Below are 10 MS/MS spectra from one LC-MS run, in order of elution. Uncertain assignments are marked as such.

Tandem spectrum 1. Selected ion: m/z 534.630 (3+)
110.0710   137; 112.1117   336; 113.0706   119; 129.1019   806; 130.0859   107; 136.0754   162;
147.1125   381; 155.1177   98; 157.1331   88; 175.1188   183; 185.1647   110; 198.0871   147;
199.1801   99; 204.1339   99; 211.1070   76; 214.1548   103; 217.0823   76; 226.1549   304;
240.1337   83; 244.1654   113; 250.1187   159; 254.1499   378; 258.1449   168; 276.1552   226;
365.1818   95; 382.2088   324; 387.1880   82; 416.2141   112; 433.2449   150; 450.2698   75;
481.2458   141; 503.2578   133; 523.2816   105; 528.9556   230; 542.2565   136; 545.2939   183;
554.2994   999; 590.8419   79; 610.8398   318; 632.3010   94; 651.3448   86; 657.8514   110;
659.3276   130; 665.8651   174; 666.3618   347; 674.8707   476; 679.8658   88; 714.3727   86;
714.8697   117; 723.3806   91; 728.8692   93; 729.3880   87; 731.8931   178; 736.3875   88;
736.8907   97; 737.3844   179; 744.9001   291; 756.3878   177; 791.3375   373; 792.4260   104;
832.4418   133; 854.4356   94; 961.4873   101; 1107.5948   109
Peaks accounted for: 147.1125 [y1], 276.1552 [y2], 542.2565 [y4], 854.4356 [y7], 1107.5948 [y9], 554.2994 [y9^2], 610.8398 [y10^2], 674.8707 [y11^2], 731.8931 [y12^2], 254.1499 [b2], 382.2088 [b3], 129.1019 [y1-H2O], 130.0859 [y1-NH3], 258.1449 [y2-H2O], 387.1880 [y3-H2O], 545.2939 [y9-H2O^2], 665.8651 [y11-H2O^2], 666.3618 [y11-NH3^2], 723.3806 [y12-NH3^2], 365.1818 [b3-NH3], 112.1117 [a1], 226.1549 [a2], 528.9556 [precursor-NH3^3], 110.0710 [Imm-H]
Likeliest peptide: (+26.02)-INQIPRPSKHEEK (0.75)

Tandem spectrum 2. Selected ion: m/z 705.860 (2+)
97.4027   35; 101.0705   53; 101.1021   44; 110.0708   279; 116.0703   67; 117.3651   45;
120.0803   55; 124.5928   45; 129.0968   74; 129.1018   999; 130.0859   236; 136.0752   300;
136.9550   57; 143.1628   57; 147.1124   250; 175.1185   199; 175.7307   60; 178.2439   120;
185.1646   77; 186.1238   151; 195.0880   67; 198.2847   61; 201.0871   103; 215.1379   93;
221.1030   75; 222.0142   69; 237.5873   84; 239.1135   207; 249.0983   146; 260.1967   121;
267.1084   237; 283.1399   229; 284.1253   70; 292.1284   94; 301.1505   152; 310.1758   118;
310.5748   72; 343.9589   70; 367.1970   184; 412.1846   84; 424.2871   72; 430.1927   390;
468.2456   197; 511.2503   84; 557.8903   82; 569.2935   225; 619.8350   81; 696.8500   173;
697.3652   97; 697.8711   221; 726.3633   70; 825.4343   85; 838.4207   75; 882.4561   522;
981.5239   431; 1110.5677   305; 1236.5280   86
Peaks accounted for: 147.1124 [y1], 310.1758 [y2], 367.1970 [y3], 468.2456 [y4], 569.2935 [y5], 825.4343 [y7], 882.4561 [y8], 981.5239 [y9], 1110.5677 [y10], 619.8350 [y11^2], 301.1505 [b3], 430.1927 [b4], 129.1018 [y1-H2O], 130.0859 [y1-NH3], 283.1399 [b3-H2O], 284.1253 [b3-NH3], 412.1846 [b4-H2O], 511.2503 [b5-H2O], 696.8500 [precursor-H2O^2], 186.1238 [int(GK)], 201.0871 [int(GE(+14.02))], 215.1379 [int(IT)], 136.0752 [Imm-Y]
Likeliest peptide: DGKEVGE(+14.02)ITTGYK (0.85)

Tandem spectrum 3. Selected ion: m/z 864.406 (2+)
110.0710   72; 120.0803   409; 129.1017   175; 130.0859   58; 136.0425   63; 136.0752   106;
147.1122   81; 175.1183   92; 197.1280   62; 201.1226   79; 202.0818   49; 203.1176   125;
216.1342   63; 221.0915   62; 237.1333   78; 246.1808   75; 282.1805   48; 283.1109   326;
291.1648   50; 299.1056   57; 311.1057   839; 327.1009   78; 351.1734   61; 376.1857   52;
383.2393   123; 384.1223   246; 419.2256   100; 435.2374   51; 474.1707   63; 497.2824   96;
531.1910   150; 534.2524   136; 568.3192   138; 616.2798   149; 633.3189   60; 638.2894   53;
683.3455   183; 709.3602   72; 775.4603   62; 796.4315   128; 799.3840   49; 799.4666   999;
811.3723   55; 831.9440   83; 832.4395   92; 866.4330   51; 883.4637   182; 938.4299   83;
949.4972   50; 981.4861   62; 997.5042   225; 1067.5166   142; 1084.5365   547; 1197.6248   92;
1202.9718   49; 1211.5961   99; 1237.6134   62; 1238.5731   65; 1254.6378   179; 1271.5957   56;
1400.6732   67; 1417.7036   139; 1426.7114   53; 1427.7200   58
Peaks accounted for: 147.1122 [y1], 246.1808 [y2], 383.2393 [y3], 497.2824 [y4], 568.3192 [y5], 683.3455 [y6], 796.4315 [y7], 883.4637 [y8], 997.5042 [y9], 1084.5365 [y10], 1197.6248 [y11], 1254.6378 [y12], 1417.7036 [y13], 709.3602 [y13^2], 311.1057 [b2], 474.1707 [b3], 531.1910 [b4], 129.1017 [y1-H2O], 130.0859 [y1-NH3], 866.4330 [y8-NH3], 1067.5166 [y10-NH3], 1237.6134 [y12-NH3], 1400.6732 [y13-NH3], 283.1109 [a2], 201.1226 [int(LS)], 202.0818 [int(SN)], 221.0915 [int(YG)], 237.1333 [int(HV)], 299.1056 [int(M(+31.99)Y-CO)], 327.1009 [int(M(+31.99)Y)], 384.1223 [int(M(+31.99)YG)], 110.0710 [Imm-H], 120.0803 [Imm-F], 136.0752 [Imm-Y]
Likeliest peptide: FM(+31.99)YGLSNSLDANHVK (0.90)

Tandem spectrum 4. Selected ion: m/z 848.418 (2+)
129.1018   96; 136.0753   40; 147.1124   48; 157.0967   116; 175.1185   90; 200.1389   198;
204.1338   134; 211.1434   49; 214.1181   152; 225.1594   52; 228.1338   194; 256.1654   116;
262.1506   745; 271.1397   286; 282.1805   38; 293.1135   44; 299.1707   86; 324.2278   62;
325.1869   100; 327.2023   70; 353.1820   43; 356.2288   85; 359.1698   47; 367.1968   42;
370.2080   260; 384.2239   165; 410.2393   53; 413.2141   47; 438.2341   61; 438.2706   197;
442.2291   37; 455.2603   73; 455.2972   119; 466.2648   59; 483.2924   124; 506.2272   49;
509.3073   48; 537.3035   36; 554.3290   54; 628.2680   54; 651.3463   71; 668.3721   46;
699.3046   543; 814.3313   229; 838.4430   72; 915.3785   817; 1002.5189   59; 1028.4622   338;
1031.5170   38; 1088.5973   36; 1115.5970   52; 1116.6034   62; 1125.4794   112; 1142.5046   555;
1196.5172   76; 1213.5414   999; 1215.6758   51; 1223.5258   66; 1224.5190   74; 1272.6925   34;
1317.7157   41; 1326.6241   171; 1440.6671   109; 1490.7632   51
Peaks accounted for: 175.1185 [y1], 262.1506 [y2], 359.1698 [y3], 628.2680 [y6], 699.3046 [y7], 814.3313 [y8], 915.3785 [y9], 1028.4622 [y10], 1142.5046 [y11], 1213.5414 [y12], 1326.6241 [y13], 1440.6671 [y14], 157.0967 [b2], 256.1654 [b3], 370.2080 [b4], 483.2924 [b5], 554.3290 [b6], 668.3721 [b7], 506.2272 [y10-NH3^2], 1125.4794 [y11-NH3], 1196.5172 [y12-NH3], 353.1820 [b4-NH3], 466.2648 [b5-NH3], 537.3035 [b6-NH3], 651.3463 [b7-NH3], 129.1018 [a2], 455.2972 [a5], 200.1389 [int(NI-CO)], 214.1181 [int(VN)], 228.1338 [int(NI)], 271.1397 [int(GVN)], 299.1707 [int(NIA)], 327.2023 [int(VNI)], 384.2239 [int(GVNI)], 413.2141 [int(NIAN)]
Likeliest peptide: VGVNIANITDADGPD(-18.01)SR (0.65); VGVNIANITDAD(-18.01)GPDSR (0.25)

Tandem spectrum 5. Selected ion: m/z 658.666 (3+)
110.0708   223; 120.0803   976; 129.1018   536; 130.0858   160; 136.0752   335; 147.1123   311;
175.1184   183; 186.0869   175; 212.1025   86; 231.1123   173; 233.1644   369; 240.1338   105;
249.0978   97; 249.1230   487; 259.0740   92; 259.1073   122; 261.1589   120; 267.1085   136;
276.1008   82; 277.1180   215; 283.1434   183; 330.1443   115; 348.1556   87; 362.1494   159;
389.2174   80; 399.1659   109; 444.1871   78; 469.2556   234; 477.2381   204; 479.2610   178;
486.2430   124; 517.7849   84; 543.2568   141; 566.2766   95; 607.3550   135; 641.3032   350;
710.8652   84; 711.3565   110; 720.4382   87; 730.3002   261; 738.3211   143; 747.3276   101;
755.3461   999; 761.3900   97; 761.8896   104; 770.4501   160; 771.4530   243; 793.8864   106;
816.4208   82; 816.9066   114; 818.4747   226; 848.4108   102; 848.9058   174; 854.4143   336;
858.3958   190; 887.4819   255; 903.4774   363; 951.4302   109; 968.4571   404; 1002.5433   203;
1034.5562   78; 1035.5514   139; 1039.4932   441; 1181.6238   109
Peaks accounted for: 147.1123 [y1], 479.2610 [y4], 240.1338 [y4^2], 607.3550 [y5], 720.4382 [y6], 1034.5562 [y9], 517.7849 [y9^2], 1181.6238 [y10], 261.1589 [b2], 389.2174 [b3], 129.1018 [y1-H2O], 130.0858 [y1-NH3], 710.8652 [y12-H2O^2], 711.3565 [y12-NH3^2], 848.4108 [y14-H2O^2], 848.9058 [y14-NH3^2], 233.1644 [a2], 120.0803 [Imm-F]
Likeliest peptide: LFQM(+15.99)Q(+0.98)QFDQALKGFQK (0.45); LFQM(+15.99)QQ(+0.98)FDQALKGFQK (0.45); LFQM(+15.99)QQFDQALKGFQK as its M+1 isotope (0.10)

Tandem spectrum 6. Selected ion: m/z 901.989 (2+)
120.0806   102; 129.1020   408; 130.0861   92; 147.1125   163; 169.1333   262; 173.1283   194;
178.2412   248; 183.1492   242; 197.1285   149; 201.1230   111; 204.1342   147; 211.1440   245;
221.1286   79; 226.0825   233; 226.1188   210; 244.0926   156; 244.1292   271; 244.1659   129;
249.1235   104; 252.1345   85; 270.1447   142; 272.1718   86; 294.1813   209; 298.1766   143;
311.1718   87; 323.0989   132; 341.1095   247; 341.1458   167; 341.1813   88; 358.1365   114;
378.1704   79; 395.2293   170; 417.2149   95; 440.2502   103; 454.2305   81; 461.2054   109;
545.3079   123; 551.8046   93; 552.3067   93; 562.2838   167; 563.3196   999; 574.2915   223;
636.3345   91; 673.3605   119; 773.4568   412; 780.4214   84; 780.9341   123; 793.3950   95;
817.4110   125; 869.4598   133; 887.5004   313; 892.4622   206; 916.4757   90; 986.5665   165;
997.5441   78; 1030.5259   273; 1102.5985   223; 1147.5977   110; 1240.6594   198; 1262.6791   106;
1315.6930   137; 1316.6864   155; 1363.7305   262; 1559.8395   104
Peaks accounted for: 147.1125 [y1], 294.1813 [y2], 395.2293 [y3], 563.3196 [y5], 773.4568 [y7], 887.5004 [y8], 986.5665 [y9], 1262.6791 [y11], 1363.7305 [y12], 1559.8395 [y14], 780.4214 [y14^2], 244.1292 [b2], 341.1813 [b3], 440.2502 [b4], 817.4110 [b7], 916.4757 [b8], 1030.5259 [b9], 1240.6594 [b11], 129.1020 [y1-H2O], 130.0861 [y1-NH3], 545.3079 [y5-H2O], 673.3605 [y12-H2O^2], 226.1188 [b2-H2O], 169.1333 [int(PV-CO)], 173.1283 [int(VT-CO)], 183.1492 [int(PL-CO)], 197.1285 [int(PV)], 201.1230 [int(VT)], 211.1440 [int(PL)], 221.1286 [int(TF-CO)], 249.1235 [int(TF)], 252.1345 [int(PAT-H2O)], 270.1447 [int(PAT)], 298.1766 [int(PVT)], 311.1718 [int(VNP)], 378.1704 [int(TM(+31.99)L)], 417.2149 [int(PATF)], 461.2054 [int(PVTM(+31.99))], 574.2915 [int(PVTM(+31.99)L)], 120.0806 [Imm-F]
Likeliest peptide: KDPVTM(+31.99)LVNPLPATFK (0.85)

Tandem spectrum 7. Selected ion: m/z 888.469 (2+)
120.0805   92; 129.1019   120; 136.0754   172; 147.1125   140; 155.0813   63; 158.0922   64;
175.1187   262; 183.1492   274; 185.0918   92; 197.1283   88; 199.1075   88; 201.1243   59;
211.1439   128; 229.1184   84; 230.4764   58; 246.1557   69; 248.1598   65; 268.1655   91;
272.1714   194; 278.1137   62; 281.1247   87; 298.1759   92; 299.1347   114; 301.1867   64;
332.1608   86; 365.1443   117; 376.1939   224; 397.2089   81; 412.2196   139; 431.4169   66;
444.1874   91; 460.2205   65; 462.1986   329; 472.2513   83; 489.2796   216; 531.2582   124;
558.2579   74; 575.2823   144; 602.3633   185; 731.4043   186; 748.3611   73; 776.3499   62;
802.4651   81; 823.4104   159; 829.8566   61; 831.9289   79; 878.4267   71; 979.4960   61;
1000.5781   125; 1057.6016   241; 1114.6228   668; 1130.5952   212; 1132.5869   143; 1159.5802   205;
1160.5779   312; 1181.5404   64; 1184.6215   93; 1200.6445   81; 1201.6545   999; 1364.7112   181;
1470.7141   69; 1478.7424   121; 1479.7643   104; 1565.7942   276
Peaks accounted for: nothing assigned
Likeliest peptide: no reliable match

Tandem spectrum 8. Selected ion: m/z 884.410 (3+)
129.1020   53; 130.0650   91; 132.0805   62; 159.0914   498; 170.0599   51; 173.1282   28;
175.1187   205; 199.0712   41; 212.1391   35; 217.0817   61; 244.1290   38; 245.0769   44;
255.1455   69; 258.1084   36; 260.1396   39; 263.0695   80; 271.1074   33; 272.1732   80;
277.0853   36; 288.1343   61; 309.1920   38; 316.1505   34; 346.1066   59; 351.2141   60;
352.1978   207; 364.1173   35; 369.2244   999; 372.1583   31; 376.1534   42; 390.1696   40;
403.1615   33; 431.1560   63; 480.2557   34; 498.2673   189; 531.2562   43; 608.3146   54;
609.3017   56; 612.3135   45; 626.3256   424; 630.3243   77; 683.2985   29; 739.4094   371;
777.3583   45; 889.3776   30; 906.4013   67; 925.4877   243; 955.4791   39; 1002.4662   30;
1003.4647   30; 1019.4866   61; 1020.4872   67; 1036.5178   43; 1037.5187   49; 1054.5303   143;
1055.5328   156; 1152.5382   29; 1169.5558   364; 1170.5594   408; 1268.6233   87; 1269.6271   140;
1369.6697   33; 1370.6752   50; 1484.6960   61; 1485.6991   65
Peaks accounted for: 175.1187 [y1], 272.1732 [y2], 369.2244 [y3], 498.2673 [y4], 626.3256 [y5], 739.4094 [y6], 925.4877 [y7], 1054.5303 [y8], 1169.5558 [y9], 1268.6233 [y10], 1369.6697 [y11], 390.1696 [b6^2], 255.1455 [y2-NH3], 351.2141 [y3-H2O], 352.1978 [y3-NH3], 480.2557 [y4-H2O], 608.3146 [y5-H2O], 609.3017 [y5-NH3], 1036.5178 [y8-H2O], 1152.5382 [y9-NH3], 683.2985 [b11-H2O^2], 217.0817 [int(DE-CO)], 244.1290 [int(DK)], 245.0769 [int(DE)], 258.1084 [int(QE)], 316.1505 [int(TVD)], 431.1560 [int(DEW)], 159.0914 [Imm-W], 1037.5187 [y8-H2O 13C], 1055.5328 [y8 13C], 1170.5594 [y9 13C], 1370.6752 [y11 13C]
Likeliest peptide: WSDKVM(+31.99)ELM(+15.99)NTVDEWIQEPPR (0.55); W(+31.99)SDKVMELM(+15.99)NTVDEWIQEPPR (0.10)

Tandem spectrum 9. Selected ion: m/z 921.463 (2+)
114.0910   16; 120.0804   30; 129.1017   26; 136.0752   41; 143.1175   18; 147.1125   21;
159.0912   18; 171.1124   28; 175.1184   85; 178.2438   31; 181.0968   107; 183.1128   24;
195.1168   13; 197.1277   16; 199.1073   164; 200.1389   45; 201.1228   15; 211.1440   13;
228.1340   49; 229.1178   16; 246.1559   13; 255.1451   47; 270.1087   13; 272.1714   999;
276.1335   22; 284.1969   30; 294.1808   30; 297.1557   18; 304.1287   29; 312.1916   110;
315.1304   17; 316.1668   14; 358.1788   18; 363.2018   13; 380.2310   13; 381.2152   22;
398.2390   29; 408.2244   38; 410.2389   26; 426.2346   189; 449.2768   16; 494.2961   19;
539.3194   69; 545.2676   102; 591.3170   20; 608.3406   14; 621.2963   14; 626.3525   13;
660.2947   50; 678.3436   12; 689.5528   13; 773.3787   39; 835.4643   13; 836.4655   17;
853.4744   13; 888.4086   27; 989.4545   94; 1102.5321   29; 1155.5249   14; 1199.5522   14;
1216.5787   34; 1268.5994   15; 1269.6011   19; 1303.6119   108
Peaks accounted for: 175.1184 [y1], 272.1714 [y2], 545.2676 [y5], 660.2947 [y6], 773.3787 [y7], 888.4086 [y8], 989.4545 [y9], 1102.5321 [y10], 1216.5787 [y11], 1303.6119 [y12], 199.1073 [b2], 312.1916 [b3], 426.2346 [b4], 539.3194 [b5], 626.3525 [b6], 853.4744 [b8], 255.1451 [y2-NH3], 1199.5522 [y11-NH3], 181.0968 [b2-H2O], 294.1808 [b3-H2O], 408.2244 [b4-H2O], 608.3406 [b6-H2O], 835.4643 [b8-H2O], 114.0910 [a1], 171.1124 [a2], 284.1969 [a3], 398.2390 [a4], 183.1128 [int(IS-H2O)], 200.1389 [int(LN-CO)], 201.1228 [int(IS)], 228.1340 [int(LN)], 229.1178 [int(DI)]
Likeliest peptide: (+42.01)-VGLNISNITDIDGTDPR (0.85)

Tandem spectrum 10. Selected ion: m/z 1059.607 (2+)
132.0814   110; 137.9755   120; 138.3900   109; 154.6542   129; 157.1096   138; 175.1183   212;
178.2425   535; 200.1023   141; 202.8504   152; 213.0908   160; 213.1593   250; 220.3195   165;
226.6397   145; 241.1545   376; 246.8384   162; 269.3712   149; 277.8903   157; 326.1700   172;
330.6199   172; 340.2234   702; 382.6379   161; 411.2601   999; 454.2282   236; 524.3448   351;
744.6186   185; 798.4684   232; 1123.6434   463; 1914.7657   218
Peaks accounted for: 798.4684 [y7], 1123.6434 [y10], 241.1545 [b2], 340.2234 [b3], 411.2601 [b4], 524.3448 [b5], 213.1593 [a2], 326.1700 [int(PDL)], 454.2282 [int(QPDL)]
Likeliest peptide: (+42.01)-VVVAILTEQPDLPVEQVVK (0.40)

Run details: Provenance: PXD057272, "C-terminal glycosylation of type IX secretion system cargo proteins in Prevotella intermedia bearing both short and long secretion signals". Sampled organism(s): Prevotella intermedia ATCC 25611 = DSM 20706. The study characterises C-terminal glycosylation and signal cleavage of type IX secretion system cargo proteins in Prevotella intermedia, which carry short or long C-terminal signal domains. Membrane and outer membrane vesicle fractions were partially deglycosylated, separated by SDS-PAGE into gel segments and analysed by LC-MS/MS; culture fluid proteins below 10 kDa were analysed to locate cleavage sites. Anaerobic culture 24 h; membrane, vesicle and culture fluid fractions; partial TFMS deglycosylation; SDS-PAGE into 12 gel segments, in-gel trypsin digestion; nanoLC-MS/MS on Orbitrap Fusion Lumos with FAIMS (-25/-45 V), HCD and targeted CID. Experimental condition: strain: ATCC 25611; medium: brain-heart infusion and tryptic soy broth with hemin, vitamin K and cysteine; time: 24 h growth. Cleaved with trypsin. The instrument in this experiment was Orbitrap Fusion Lumos.